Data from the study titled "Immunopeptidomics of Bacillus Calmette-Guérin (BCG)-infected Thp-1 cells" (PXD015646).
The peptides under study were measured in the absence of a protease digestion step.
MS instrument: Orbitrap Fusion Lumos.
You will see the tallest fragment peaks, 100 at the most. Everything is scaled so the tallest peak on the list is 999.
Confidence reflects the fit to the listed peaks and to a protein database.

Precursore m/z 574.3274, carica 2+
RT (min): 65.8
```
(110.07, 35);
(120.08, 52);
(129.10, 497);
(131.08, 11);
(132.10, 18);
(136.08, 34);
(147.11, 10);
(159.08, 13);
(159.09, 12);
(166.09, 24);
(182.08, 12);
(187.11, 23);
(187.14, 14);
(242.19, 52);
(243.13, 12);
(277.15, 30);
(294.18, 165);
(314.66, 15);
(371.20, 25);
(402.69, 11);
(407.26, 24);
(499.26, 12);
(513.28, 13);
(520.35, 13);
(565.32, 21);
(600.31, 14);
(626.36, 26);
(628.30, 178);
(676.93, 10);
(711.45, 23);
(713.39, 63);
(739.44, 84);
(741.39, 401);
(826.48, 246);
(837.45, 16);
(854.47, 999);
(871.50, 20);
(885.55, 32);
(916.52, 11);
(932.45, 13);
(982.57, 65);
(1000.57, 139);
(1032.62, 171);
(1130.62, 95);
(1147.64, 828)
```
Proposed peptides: {"DVRQELLKF": "99%"}
PTMs: none
Share of listed intensity explained: 75%
Backbone bonds with an ion: 6 of 8
From protein: Insulin-degrading enzyme (IDE, P14735)
Location: 236-244
Precursor neutral mass: 1146.640 Da
Order not shown by the fragments: V2-Q4
Peak identities: immonium F (120.08); y1 (166.09); a2 (187.11); internal LK (242.19); internal EL (243.13); y2-17 (277.15); y2 (294.18); b5(2+) (314.66); y3 (407.26); b4 (499.26); internal VRQE (513.28); y4 (520.35); p-18(2+) (565.32); a5 (600.31); b5 (628.30); a6 (713.39); b6 (741.39); a7 (826.48); b7-17 (837.45); b7 (854.47); y7-17 (916.52); b8 (982.57); y8 (1032.62); p (1147.64)